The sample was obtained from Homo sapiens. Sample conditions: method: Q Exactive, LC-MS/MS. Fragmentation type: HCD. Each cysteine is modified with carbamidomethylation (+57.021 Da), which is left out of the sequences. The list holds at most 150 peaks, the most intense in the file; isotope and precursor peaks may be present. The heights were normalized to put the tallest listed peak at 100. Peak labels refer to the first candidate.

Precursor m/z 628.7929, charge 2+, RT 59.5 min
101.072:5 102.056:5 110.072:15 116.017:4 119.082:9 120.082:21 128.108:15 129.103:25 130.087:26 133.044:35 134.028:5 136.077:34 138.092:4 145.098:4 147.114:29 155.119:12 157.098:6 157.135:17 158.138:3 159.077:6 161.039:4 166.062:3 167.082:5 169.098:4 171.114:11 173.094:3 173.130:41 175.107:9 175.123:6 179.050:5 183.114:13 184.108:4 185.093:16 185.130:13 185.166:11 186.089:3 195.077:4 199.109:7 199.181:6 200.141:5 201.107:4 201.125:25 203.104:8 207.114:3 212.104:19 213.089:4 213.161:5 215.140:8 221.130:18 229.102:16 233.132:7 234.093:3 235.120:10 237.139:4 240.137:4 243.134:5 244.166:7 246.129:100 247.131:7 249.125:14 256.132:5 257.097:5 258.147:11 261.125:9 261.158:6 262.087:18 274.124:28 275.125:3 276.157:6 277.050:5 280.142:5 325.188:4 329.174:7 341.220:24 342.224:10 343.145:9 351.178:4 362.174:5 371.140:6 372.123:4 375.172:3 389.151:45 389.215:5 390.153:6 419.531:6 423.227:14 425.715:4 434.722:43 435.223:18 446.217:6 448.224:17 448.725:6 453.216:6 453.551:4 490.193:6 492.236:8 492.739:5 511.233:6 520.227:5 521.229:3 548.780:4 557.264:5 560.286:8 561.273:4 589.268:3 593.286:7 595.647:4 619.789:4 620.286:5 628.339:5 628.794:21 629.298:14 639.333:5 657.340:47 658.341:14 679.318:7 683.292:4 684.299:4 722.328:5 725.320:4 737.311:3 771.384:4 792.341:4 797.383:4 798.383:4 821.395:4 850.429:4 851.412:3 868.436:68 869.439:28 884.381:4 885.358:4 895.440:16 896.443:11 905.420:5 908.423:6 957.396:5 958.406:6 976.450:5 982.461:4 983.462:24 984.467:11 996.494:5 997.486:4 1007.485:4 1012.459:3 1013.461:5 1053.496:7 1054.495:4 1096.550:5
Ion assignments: 147.114 (y(1)) | 276.157 (y(2)) | 423.227 (y(3)) | 560.286 (y(4)) | 657.340 (y(5)) | 329.174 (y(5)++) | 771.384 (y(6)) | 868.436 (y(7)) | 434.722 (y(7)++) | 983.462 (y(8)) | 492.236 (y(8)++) | 1096.550 (y(9)) | 548.780 (y(9)++) | 274.124 (b(2)) | 389.151 (b(3)) | 129.103 (y(1)-H2O) | 130.087 (y(1)-NH3) | 258.147 (y(2)-H2O) | 639.333 (y(5)-H2O) | 850.429 (y(7)-H2O) | 851.412 (y(7)-NH3) | 425.715 (y(7)-H2O++) | 371.140 (b(3)-H2O) | 133.044 (a(1)) | 246.129 (a(2)) | 619.789 (precursor-H2O++) | 620.286 (precursor-NH3++) | 628.794 (precursor++) | 184.108 (int(PN-CO)) | 185.093 (int(DP-CO)) | 212.104 (int(PN)) | 213.089 (int(DP)) | 235.120 (int(PH)) | 446.217 (int(PNPH)) | 511.233 (int(PHFE)) | 593.286 (int(PNPHF)) | 722.328 (int(PNPHFE)) | 102.056 (Imm-E) | 110.072 (Imm-H) | 120.082 (Imm-F) | 247.131 (a(2) iso1) | 275.125 (b(2) iso1) | 390.153 (b(3) iso1) | 435.223 (y(7)++ iso1) | 492.739 (y(8)++ iso1) | 629.298 (precursor++ iso1) | 658.341 (y(5) iso1) | 869.439 (y(7) iso1) | 984.467 (y(8) iso1)
What it could be:
  CLDPNPHFEK | 99%
Elemental formula: C55H81N15O17S | Theoretical neutral mass: 1255.5656 Da | Mass error: +4.5 ppm | Intensity explained: 52% | Protein match: Thiol S-methyltransferase TMT1B (TMT1B, Q6UX53) | Protein's organism: Homo sapiens